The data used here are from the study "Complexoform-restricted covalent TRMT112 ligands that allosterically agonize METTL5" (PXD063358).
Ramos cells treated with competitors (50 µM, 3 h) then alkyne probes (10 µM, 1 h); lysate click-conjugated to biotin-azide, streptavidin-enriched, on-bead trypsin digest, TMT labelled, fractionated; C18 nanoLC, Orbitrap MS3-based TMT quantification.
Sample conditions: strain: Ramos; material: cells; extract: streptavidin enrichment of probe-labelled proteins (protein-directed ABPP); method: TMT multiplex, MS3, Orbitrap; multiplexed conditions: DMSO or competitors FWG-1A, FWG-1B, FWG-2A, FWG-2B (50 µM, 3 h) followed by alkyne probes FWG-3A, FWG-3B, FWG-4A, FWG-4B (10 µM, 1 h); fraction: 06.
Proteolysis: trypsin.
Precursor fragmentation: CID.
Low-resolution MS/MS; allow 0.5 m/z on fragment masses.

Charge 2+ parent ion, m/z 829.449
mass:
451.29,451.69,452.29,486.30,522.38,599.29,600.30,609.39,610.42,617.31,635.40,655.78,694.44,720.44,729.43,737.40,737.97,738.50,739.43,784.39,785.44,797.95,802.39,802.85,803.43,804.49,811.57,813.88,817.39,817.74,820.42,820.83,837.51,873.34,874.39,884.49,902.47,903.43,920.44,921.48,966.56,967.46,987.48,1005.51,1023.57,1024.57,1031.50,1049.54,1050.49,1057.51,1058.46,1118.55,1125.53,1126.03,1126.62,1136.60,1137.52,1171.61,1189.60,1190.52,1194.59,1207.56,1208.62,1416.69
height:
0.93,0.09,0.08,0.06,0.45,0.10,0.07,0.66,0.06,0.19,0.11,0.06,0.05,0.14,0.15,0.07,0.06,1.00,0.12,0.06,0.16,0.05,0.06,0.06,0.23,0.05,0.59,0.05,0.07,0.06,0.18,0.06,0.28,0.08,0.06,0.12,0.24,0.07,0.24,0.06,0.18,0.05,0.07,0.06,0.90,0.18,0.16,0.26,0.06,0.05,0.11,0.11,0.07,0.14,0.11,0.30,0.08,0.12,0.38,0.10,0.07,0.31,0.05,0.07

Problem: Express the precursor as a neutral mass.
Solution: Neutral mass: 1656.883 Da; formula: (m/z − 1.00728) × 2.

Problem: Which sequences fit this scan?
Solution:
1. SLFSSIGEVESAK[TMTpro] (0.99)

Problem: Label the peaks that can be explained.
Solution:
738.50 y4
451.29 y1
1023.57 y7
609.39 y3
522.38 y2
1189.60 b12-H2O
1207.56 b12
1136.60 b11 or y8
837.51 y5
1049.54 b10
902.47 b9-H2O
920.44 b9
803.43 b8-H2O
617.31 b6-H2O
1024.57 y7 isotope
820.42 prec-H2O 2+
966.56 y6
1031.50 b10-H2O
729.43 y11 2+
720.44 y4-H2O or y11-H2O 2+
739.43 y4 isotope
635.40 b6
1118.55 b11-H2O
1190.52 b12-H2O isotope
903.43 b9-H2O isotope
1005.51 y7-H2O
610.42 y3 isotope
1050.49 b10 isotope
655.78 y10 2+
921.48 b9 isotope
804.49 b8-H2O isotope
967.46 y6 isotope
1208.62 b12 isotope

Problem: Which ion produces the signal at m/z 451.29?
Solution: That's y1 at m/z 451.29, in other words the last residue (K), charge 1+.

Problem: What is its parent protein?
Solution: ELAV-like protein 1 (ELAVL1, Q15717), residues 38 to 50.